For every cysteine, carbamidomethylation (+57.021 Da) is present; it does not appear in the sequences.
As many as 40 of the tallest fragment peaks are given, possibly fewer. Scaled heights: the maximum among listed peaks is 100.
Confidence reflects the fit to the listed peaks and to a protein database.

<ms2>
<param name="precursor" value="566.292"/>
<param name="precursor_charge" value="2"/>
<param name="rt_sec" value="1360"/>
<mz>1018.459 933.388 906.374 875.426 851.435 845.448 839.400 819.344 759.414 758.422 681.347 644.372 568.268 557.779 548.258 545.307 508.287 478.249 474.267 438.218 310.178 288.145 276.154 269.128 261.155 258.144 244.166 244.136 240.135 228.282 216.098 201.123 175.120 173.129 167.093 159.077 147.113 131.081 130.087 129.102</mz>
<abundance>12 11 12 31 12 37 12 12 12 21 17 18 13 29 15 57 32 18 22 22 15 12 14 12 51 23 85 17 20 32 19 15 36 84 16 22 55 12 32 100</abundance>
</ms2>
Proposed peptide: ASQSNVANVNK - 99%
Molecular formula: C45H78N16O18 | Theoretical neutral mass: 1130.5680 Da | Bond coverage: 8 of 10 | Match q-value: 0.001 | Species: Bombyx mori
Peak assignments: 129.102: y1-H2O+, 130.087: y1-NH3+, 131.081: a2+, 147.113: y1+, 159.077: b2+, 261.155: y2+, 269.128: b3-H2O+, 474.267: y4+, 478.249: y9-H2O++, 545.307: y5+, 557.779: parent-NH3++, 644.372: y6+, 758.422: y7+, 845.448: y8+

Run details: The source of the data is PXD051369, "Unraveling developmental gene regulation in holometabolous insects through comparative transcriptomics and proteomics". Organism(s): Bombyx mori. The sample: material: whole animal; time: egg, freshly laid (white); stage: egg. enzyme=trypsin. Precursors were fragmented using HCD; instrument: Orbitrap Exploris 480.